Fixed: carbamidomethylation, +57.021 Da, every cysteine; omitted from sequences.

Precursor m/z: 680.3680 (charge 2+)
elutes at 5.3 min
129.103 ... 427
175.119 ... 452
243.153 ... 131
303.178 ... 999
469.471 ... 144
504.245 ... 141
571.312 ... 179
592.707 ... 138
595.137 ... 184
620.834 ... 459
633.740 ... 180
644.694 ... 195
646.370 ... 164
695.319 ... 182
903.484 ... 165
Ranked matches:
#1 KVIDDEFLPQR (90%)
Modifications: none | Precursor error: +1.5 ppm | Backbone bonds with an ion: 3 of 10 | Observed mass: 1358.721 Da | Residues the ladder does not order: K1-D5, E6-P9
Labelled peaks:
175.12 y1
303.18 y2
571.31 b5

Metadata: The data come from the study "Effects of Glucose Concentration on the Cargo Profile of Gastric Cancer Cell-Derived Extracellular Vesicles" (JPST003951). The sample comes from Mus musculus. EVs isolated from conditioned media of GAN-KP cells; proteins analysed by LC-MS/MS on a Q Exactive and searched against SwissProt Mus musculus. Sample conditions: strain: GAN-KP gastric cancer cells; material: extracellular vesicles from conditioned medium. The digest was prepared with trypsin. The mass spectrometer was Q Exactive.